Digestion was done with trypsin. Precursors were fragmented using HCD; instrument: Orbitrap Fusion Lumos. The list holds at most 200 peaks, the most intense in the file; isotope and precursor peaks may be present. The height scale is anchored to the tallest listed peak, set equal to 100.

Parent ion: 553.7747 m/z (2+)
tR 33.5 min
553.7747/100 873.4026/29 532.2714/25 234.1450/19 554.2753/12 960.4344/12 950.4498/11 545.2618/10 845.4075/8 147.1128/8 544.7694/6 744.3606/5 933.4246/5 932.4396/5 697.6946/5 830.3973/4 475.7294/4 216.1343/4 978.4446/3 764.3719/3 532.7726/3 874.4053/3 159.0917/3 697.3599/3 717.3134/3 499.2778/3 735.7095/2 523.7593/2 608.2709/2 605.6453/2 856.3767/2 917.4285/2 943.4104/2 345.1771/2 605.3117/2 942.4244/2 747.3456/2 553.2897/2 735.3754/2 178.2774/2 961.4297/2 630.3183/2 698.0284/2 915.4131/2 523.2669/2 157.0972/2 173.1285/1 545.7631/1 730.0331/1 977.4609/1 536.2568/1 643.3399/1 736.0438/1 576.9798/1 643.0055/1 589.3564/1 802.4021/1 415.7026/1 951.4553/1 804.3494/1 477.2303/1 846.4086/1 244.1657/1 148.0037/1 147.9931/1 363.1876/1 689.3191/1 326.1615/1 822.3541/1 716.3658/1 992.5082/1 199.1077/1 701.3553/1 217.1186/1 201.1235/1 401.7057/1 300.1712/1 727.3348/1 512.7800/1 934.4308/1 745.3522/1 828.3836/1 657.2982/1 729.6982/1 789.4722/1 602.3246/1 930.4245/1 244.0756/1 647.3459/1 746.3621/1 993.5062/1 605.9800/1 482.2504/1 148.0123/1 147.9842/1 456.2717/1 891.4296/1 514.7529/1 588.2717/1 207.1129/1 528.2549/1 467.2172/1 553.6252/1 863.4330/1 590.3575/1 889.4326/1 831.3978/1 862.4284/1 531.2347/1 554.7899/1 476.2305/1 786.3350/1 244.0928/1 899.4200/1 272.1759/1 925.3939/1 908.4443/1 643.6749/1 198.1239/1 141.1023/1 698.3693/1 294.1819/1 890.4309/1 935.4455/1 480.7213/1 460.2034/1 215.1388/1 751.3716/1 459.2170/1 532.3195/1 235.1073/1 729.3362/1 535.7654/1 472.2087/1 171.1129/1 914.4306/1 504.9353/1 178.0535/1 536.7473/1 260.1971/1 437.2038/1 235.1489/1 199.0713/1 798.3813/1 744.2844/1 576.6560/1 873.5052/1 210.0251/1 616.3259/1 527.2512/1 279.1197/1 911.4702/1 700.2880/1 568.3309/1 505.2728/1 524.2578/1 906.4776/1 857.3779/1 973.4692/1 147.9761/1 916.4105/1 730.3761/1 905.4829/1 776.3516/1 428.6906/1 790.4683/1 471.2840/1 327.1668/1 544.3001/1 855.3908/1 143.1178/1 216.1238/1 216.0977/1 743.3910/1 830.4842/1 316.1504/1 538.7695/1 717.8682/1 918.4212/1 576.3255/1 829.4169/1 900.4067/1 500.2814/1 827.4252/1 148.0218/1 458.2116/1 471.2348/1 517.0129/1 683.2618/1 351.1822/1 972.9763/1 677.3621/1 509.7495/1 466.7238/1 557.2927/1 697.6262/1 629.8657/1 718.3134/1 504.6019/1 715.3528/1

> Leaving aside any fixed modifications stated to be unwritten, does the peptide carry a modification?
Yes, the peptide has carbamylation on the N-terminus.

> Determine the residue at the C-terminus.
That is lysine (K).

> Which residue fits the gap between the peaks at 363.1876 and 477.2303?
It works out to 114.0427, which fits asparagine (N) (residue mass 114.0429).

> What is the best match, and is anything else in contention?
[+43.0058]-IWRMNESK - 90%

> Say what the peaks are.
y(1)	147.1128
b(1)	157.0972
imm(W)	159.0917
int. NE-CO	216.0977
y(2)-H2O	216.1343
y(2)-NH3	217.1186
y(2)	234.1450
y(2) iso1	235.1489
int. NE	244.0928
y(3)-H2O	345.1771
y(3)	363.1876
b(6)-NH3++	428.6906
b(6)++	437.2038
y(4)-H2O	459.2170
y(4)-NH3	460.2034
y(7)-H2O++	466.7238
y(7)-NH3++	467.2172
a(3)	471.2840
b(7)-NH3++	472.2087
y(7)++	475.7294
y(7)++ iso1	476.2305
y(4)	477.2303
b(7)++	480.7213
b(3)-NH3	482.2504
b(3)	499.2778
b(3) iso1	500.2814
int. RMNE	531.2347
parent-H2O++	544.7694
parent-NH3++	545.2618
parent-NH3++ iso1	545.7631
parent++	553.7747
parent++ iso1	554.2753
int. WRMN	588.2717
a(4)	602.3246
y(5)	608.2709
b(4)	630.3183
a(5)	716.3658
b(5)-NH3	727.3348
b(5)	744.3606
y(6)-NH3	747.3456
y(6)	764.3719
a(6)	845.4075
a(6) iso1	846.4086
b(6)-H2O	855.3908
b(6)-NH3	856.3767
b(6)-NH3 iso1	857.3779
b(6)	873.4026
b(6) iso1	874.4053
y(7)-H2O	932.4396
y(7)-NH3	933.4246
y(7)-NH3 iso1	934.4308
b(7)-H2O	942.4244
b(7)-NH3	943.4104
y(7)	950.4498
y(7) iso1	951.4553
b(7)	960.4344
b(7) iso1	961.4297

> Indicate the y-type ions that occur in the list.
y1, y2, y3, y4, y5, y6 and y7.